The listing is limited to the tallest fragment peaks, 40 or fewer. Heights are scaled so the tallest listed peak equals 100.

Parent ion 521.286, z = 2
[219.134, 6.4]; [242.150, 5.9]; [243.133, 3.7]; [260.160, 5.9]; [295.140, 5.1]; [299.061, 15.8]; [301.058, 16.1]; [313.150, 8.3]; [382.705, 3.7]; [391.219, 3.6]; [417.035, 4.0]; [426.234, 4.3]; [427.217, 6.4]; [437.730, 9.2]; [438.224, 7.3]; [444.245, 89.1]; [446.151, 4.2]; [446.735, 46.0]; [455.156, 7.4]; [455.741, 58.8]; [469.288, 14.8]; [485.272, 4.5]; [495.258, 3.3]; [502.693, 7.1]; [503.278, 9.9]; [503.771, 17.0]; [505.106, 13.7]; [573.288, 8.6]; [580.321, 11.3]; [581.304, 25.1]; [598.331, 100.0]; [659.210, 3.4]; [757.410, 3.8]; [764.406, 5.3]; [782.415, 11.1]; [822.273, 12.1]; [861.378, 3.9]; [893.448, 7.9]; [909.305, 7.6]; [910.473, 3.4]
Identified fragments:
260.160	y2 +QL
444.245	y4 +PS
573.288	y5 +E
757.410	y7 +LA
469.288	b4
598.331	b5 +E
782.415	b7 +PS
910.473	b8 +Q
455.741	b8²⁺
242.150	y2-H2O
243.133	y2-NH3
426.234	y4-H2O
427.217	y4-NH3
580.321	b5-H2O
581.304	b5-NH3
764.406	b7-H2O
382.705	b7-H2O²⁺
893.448	b8-NH3
446.735	b8-H2O²⁺
295.140	internal PSQ-H2O
313.150	internal PSQ
Suggested sequence: QRLAEPSQL
Match confidence: 0.99
Modified residues: none
Share of listed intensity explained: 73%
Protein: Junction plakoglobin (JUP, P14923)
Protein's organism: Homo sapiens
Observed mass: 1040.557 Da

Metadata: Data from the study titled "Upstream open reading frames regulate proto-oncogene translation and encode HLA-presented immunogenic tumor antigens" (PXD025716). Biological source: Homo sapiens. Conditions of this sample: material: CD34-enriched hematopoietic progenitor cells from mobilized blood; clinical group: benign (no hematological malignancy); extract: HLA class I peptides (W6/32 immunoaffinity); method: nano-LC-MS/MS, Orbitrap Fusion Lumos, CID, positive. Take into account that no protease digestion was applied to these peptides. Fragmentation type: CID.